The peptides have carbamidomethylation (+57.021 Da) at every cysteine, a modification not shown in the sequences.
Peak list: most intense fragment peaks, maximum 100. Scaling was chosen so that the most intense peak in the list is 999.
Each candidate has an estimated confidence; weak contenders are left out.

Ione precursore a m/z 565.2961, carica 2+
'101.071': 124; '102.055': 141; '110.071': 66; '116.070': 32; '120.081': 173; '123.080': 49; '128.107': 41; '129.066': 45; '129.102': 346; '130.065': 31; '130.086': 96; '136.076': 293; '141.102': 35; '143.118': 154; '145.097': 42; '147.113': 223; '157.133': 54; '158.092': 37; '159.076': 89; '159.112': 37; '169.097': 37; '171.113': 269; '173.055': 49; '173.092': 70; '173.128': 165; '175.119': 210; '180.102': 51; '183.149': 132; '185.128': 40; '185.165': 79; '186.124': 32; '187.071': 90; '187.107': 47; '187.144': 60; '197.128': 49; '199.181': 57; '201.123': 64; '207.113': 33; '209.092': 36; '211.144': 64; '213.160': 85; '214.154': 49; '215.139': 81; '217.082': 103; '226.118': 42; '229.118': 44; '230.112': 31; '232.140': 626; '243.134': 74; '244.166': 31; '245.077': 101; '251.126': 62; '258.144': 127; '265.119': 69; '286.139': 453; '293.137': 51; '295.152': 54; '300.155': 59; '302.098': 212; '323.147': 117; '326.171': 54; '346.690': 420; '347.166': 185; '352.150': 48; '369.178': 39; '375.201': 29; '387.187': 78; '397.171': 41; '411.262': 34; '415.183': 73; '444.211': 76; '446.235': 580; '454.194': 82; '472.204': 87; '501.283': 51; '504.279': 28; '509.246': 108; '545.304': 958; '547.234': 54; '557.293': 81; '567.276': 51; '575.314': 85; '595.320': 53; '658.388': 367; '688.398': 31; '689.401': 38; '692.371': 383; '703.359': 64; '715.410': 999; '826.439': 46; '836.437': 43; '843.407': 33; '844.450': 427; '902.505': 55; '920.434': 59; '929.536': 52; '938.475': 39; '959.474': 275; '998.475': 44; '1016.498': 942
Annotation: 175.119 y1 +R, 232.140 y2 +G, 347.166 y3 +D, 446.235 y4 +V, 545.304 y5 +V, 658.388 y6 +L, 715.410 y7 +G, 844.450 y8 +E, 959.474 y9 +D, 1016.498 y10 +G, 171.113 b2 +LG, 286.139 b3 +D, 415.183 b4 +E, 472.204 b5 +G, 158.092 y1-NH3, 826.439 y8-H2O, 397.171 b4-H2O, 454.194 b5-H2O, 567.276 b6-H2O, 143.118 a2, 258.144 a3, 387.187 a4, 444.211 a5, 159.076 EG-CO internal, 173.055 GD internal, 185.165 LV-CO internal, 187.071 EG internal, 213.160 LV internal, 217.082 DE-CO internal, 245.077 DE internal, 300.155 EGL internal, 302.098 GDE internal, 102.055 imm(E)
Likeliest peptide: LGDEGLVVDGR
Probability: 99%
Other contenders: -
PTMs: none
Precursor error: +0.1 ppm
Observed mass: 1128.578 Da
Order not shown by the fragments: none

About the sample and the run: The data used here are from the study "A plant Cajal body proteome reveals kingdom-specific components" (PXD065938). Source species: Nicotiana benthamiana. Formaldehyde-fixed leaves; FANS then FAPS of CoilinA-GFP particles, ultracentrifugation; or TurboID biotin labelling with streptavidin enrichment. SDS-PAGE in-gel digestion, C18 StageTips; nanoLC-MS/MS on Exploris 480 (top20 HCD) or Q Exactive HF (top7). Experimental condition: material: leaf nuclear fractions and isolated Cajal bodies; extract: fluorescence-activated sorted nuclei and particles, crosslink reversed; method: label-free, Orbitrap Exploris 480, top20 HCD; pooled peak list. Digested with trypsin. Note that fragments of known charge are reported as if singly charged.